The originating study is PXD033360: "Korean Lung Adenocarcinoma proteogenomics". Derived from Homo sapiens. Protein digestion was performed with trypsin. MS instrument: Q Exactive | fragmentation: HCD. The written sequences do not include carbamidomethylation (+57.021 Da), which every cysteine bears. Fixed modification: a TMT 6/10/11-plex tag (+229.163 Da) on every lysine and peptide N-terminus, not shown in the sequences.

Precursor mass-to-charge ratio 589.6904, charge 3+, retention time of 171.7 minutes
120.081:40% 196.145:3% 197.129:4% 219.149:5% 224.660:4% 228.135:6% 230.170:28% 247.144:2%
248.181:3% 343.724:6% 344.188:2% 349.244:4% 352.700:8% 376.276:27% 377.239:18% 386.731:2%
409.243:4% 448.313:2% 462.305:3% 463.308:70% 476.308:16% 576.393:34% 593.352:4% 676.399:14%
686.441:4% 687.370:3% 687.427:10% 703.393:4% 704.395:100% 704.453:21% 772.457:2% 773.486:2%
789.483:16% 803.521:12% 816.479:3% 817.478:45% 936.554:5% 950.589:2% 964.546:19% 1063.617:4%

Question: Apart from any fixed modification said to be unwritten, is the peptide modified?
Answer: Nope.

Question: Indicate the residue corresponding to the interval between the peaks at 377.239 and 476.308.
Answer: The residue mass of valine (V) is 99.068, which matches the gap of 99.069.

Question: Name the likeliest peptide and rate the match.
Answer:
- FVNNLFVQLSK 0.99

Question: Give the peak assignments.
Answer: 120.08 imm. F, 219.15 int FV-CO, 228.14 int NL, 230.17 intact tag, 247.14 int FV, 343.72 y4-H2O++, 349.24 a1+, 376.28 y1+, 377.24 b1+, 448.31 a2+, 463.31 y2+, 476.31 b2+, 576.39 y3+, 676.40 a4+, 686.44 y4-H2O+, 687.37 b4-NH3+, 687.43 y4-NH3+, 704.40 b4+, 704.45 y4+, 789.48 a5+, 803.52 y5+, 817.48 b5+, 936.55 a6+, 950.59 y6+, 964.55 b6+, 1063.62 b7+

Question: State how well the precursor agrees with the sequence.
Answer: m/z (calc) = 589.6905; error = -0.2 ppm.